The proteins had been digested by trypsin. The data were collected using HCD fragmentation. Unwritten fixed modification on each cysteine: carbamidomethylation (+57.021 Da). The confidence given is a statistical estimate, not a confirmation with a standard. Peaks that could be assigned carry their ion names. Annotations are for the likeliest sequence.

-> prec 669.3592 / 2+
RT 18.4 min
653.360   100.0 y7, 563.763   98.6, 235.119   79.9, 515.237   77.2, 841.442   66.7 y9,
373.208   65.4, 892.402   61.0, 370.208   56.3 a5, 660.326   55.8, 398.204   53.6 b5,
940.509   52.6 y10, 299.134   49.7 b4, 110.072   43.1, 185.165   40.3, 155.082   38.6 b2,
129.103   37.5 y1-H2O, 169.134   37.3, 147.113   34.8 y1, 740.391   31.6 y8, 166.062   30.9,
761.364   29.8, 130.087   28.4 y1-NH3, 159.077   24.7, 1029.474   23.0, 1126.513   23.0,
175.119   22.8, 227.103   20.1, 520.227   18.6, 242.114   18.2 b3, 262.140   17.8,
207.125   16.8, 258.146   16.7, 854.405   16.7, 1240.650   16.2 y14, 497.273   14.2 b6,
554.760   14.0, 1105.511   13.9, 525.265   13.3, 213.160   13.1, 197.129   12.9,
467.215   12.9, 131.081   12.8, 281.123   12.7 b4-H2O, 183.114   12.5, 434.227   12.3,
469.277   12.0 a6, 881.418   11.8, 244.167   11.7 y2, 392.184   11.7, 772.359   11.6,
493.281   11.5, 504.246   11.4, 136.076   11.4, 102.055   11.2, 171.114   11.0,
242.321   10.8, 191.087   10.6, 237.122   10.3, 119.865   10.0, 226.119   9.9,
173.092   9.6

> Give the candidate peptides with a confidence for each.
PGSGVVTSPPTGGPK (near certain)

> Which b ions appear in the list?
b2, b3, b4, b5 and b6.

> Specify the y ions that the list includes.
y1, y2, y7, y8, y9, y10 and y14.

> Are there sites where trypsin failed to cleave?
No, none.